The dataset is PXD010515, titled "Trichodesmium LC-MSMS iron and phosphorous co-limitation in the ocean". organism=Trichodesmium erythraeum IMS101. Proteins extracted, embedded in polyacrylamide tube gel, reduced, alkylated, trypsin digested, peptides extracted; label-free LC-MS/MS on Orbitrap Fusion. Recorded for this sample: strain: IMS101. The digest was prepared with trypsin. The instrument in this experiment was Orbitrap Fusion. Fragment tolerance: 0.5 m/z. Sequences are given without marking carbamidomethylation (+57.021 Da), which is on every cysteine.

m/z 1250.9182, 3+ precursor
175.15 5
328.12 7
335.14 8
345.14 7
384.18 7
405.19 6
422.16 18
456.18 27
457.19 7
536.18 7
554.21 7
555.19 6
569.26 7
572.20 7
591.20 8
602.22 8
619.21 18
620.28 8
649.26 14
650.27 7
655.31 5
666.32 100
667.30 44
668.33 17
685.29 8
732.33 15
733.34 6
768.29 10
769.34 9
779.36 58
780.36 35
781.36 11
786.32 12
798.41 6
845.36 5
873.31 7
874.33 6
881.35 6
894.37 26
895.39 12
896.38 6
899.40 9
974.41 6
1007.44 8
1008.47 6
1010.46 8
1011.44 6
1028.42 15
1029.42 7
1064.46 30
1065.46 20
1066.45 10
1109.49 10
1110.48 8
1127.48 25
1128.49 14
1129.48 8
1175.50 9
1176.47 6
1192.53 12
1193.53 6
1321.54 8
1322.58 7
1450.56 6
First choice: TPDGNSTIIEVPDDQYILEEAEEQGLDLPFSCR
Estimated probability: 99%
Could also be: n/a
Monoisotopic mass: 3749.7254 Da | Share of listed intensity explained: 70% | Source protein: Ferredoxin (2Fe-2S) (Tery_0916, Q117K9) | Residues: 10-42 | Observed mass: 3749.733 Da | Stretches of unproven order: T1-S6, T7-I8, P12-Y16, I17-A21
Explained peaks:
175.15	y1
335.14	y2
405.19	y3-NH3
422.16	y3
554.21	b6-H2O
569.26	y4
572.20	b6
649.26	y5-NH3
650.27	y5-NH3 13C
655.31	b7-H2O
666.32	y5
667.30	y5 13C
768.29	b8-H2O
779.36	y6
780.36	y6 13C
786.32	b8
873.31	b16++
881.35	b9-H2O
894.37	y7
895.39	y7 13C
899.40	b9
1007.44	y8
1008.47	y8 13C
1010.46	b10-H2O
1028.42	b10
1029.42	b10 13C
1064.46	y9
1065.46	y9 13C
1109.49	b11-H2O
1127.48	b11
1128.49	b11 13C
1175.50	y10-NH3
1176.47	y10-NH3 13C
1192.53	y10
1193.53	y10 13C
1450.56	y12